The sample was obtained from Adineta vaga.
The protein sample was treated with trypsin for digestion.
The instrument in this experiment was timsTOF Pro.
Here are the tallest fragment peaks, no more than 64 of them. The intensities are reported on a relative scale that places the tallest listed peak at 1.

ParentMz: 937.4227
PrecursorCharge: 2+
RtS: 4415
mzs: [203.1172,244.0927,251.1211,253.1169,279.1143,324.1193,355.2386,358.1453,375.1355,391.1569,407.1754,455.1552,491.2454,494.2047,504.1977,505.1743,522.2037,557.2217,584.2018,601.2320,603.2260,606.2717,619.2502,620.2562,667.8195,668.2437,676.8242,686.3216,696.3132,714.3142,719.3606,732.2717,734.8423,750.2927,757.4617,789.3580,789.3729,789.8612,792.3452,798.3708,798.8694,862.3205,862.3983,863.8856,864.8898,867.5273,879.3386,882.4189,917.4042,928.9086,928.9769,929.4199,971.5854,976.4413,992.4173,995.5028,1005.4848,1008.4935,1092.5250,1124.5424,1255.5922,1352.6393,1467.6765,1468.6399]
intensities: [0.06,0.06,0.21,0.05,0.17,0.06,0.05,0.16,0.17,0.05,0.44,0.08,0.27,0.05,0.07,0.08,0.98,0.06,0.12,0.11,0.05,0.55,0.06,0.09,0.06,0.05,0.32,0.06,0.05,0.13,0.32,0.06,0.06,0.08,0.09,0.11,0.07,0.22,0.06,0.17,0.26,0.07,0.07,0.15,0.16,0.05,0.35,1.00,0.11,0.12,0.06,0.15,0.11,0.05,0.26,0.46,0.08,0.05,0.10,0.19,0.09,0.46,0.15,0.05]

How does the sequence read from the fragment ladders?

Precursor at m/z 937.4227 and 2+, hence neutral mass 1872.831 Da.

y ladder as read from the C-terminus, with water plus a proton (19.018) as the base:
y 491.2454: +472.2276 = residues not identified by this step
y 606.2717: +115.0263 = D
y 719.3606: +113.0889 = L/I
y 882.4189: +163.0583 = Y
y 995.5028: +113.0839 = L/I
y 1124.5424: +129.0396 = E
y 1255.5922: +131.0498 = M
y 1352.6393: +97.0471 = P
y 1467.6765: +115.0372 = D
Interval from the last y ion to the full peptide (MH+): 406.16 = residues not identified by this step

b series, N-terminal end first, starting from the mass of a proton (1.007):
b2 279.1143: +278.1070 = a gap that could be D + Y, or F + M
b3 407.1754: +128.0611 = Q
b4 522.2037: +115.0283 = D
b5 619.2502: +97.0465 = P
b6 750.2927: +131.0425 = M
b7 879.3386: +129.0459 = E
b8 992.4173: +113.0787 = L/I

These steps get as far as [278.1070]QDPMELYLD[472.2276], leaving the gaps open. Mass does not tell L from I, so L stands for either.

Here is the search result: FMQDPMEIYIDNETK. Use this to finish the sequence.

278.1070 Da is FM, whose residues add up to 278.109.
472.2276 Da is NETK, whose residues add up to 472.228.
Its calculated mass is 1872.827 Da, and the precursor gives 1872.831.

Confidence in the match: 99%
Assigned peaks: {"internal-QD": 244.0927, "a2": 251.1211, "b2": 279.1143, "internal-PME": 358.1453, "internal-MQD": 375.1355, "b3": 407.1754, "y4": 491.2454, "a4": 494.2047, "b4-H2O": 504.1977, "b4-NH3": 505.1743, "b4": 522.2037, "b5-H2O": 601.2320, "y5": 606.2717, "b5": 619.2502, "y11-H2O²⁺": 667.8195, "y11²⁺": 676.8242, "y6": 719.3606, "b6-H2O": 732.2717, "b6": 750.2927, "y13-H2O²⁺": 789.3580, "y13-NH3²⁺": 789.8612, "y13²⁺": 798.3708, "y13²⁺ isotope": 798.8694, "b7-NH3": 862.3205, "y14²⁺": 863.8856, "b7": 879.3386, "y7": 882.4189, "precursor-NH3²⁺": 928.9086, "b8": 992.4173, "y8": 995.5028, "y9": 1124.5424, "y10": 1255.5922, "y11": 1352.6393, "y12": 1467.6765}